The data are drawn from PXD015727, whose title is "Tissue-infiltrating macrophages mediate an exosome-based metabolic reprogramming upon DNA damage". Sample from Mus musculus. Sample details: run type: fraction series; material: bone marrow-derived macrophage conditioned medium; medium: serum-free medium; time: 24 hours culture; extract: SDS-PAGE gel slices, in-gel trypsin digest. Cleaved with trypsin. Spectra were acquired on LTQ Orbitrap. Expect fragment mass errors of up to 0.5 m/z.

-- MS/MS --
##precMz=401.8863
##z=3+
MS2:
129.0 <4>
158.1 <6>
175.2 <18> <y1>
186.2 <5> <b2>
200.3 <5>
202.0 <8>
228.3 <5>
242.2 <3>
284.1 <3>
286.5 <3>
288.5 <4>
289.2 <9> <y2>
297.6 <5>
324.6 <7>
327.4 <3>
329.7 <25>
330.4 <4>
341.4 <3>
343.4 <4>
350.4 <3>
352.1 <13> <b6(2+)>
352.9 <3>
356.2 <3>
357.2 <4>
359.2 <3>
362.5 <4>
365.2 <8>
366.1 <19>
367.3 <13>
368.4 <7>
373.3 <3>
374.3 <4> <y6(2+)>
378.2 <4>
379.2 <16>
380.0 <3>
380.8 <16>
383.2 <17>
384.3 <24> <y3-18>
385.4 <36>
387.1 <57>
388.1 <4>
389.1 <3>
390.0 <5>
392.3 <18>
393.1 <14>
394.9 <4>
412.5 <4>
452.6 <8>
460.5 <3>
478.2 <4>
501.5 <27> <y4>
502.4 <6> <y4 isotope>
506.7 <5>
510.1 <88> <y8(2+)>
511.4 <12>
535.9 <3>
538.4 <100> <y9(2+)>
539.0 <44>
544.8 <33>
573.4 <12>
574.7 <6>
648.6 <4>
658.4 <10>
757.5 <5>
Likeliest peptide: [Carbamidomethyl]-AGDRVM[Oxidation]VLNR - 80%